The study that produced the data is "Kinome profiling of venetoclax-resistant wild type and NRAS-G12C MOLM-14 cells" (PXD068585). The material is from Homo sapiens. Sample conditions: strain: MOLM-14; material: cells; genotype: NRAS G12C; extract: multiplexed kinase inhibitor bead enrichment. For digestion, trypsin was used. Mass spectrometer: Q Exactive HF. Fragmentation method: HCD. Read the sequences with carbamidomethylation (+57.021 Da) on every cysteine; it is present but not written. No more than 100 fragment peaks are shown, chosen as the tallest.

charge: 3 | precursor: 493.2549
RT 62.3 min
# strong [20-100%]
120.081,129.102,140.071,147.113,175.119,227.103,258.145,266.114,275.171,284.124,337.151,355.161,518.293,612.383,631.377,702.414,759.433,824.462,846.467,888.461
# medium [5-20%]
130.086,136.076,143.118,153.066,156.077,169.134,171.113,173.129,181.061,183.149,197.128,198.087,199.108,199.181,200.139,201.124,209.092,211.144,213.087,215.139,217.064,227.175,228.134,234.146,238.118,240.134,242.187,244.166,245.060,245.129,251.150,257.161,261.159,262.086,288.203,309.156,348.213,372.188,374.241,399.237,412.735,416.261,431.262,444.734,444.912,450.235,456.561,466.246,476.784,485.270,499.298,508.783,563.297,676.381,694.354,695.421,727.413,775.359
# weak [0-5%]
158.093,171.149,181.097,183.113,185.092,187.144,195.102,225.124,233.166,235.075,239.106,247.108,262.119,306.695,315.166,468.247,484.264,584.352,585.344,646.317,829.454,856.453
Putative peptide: M(ox)NSLKPDLM(ox)QLR, fairly high
Elemental formula: C61H108N18O20S2 | Error: -0.0 ppm | Share of listed intensity explained: 19% | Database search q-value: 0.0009 | Protein: Phosphatidylinositol 3-kinase regulatory subunit beta (PIK3R2, O00459) | Protein positions: 560-571 | Neutral mass: 1476.743 Da | Order not shown by the fragments: M1-N2, S3-L4, P6-D7
Peak annotations:
| m/z | ion |
|---|---|
| 158.09 | y(1)-NH3 |
| 175.12 | y(1) |
| 198.09 | b(2)-CH4SO |
| 245.06 | b(2)-NH3 |
| 262.09 | b(2) |
| 288.20 | y(2) |
| 399.24 | y(3)-NH3 |
| 412.74 | y(7)-CH4SO++ |
| 416.26 | y(3) |
| 444.73 | y(7)++ |
| 476.78 | y(8)-CH4SO++ |
| 499.30 | y(4)-CH4SO |
| 508.78 | y(8)++ |
| 563.30 | y(4) |
| 612.38 | y(5)-CH4SO |
| 676.38 | y(5) |
| 727.41 | y(6)-CH4SO |
| 824.46 | y(7)-CH4SO |
| 888.46 | y(7) |